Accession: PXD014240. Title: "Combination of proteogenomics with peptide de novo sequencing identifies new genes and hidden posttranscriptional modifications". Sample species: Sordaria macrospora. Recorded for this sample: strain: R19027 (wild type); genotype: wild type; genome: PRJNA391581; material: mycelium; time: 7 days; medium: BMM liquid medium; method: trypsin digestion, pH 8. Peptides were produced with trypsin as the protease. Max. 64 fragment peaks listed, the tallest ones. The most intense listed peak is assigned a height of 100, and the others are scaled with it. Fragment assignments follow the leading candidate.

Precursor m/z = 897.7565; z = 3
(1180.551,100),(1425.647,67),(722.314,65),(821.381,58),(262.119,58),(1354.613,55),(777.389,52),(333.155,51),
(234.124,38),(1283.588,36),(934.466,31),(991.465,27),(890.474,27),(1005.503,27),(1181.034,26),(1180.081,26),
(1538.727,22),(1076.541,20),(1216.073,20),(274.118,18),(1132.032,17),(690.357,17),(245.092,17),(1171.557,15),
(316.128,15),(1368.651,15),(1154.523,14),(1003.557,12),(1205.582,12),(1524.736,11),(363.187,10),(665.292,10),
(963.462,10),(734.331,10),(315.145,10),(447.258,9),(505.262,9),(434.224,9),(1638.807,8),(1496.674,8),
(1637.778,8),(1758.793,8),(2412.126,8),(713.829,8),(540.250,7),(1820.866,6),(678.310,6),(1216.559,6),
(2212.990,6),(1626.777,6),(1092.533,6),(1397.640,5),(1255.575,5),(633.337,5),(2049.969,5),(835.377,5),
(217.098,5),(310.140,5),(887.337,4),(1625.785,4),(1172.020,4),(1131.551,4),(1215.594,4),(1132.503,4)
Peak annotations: 363.187 y3+ +TDK | 434.224 y4+ +A | 505.262 y5+ +A | 665.292 y6+ +C[+57.0215] | 722.314 y7+ +G | 821.381 y8+ +V | 934.466 y9+ +I | 1005.503 y10+ +A | 1076.541 y11+ +A | 1205.582 y12+ +E | 1368.651 y13+ +Y | 1524.736 y15+ +GV | 1625.785 y16+ +T | 2049.969 y20+ | 262.119 b2+ +NF | 333.155 b3+ +A | 245.092 b2-NH3+ | 315.145 b3-H2O+ | 316.128 b3-NH3+ | 835.377 b16-NH3++ | 2412.126 b24-H2O+ | 234.124 a2+ | 310.140 PPD internal | 540.250 PPDMV internal | 1626.777 y16+ 13C
Top hit: NFAPPDMVGHTGVYEAAIVGC[+57.0215]AATDK
Reliability: very high
Modified residues: carbamidomethylation on C21
Error: +0.3 ppm
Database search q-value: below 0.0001
Protein's organism: Sordaria macrospora
Neutral mass: 2690.248 Da
Cleavage: one end was not made by the enzyme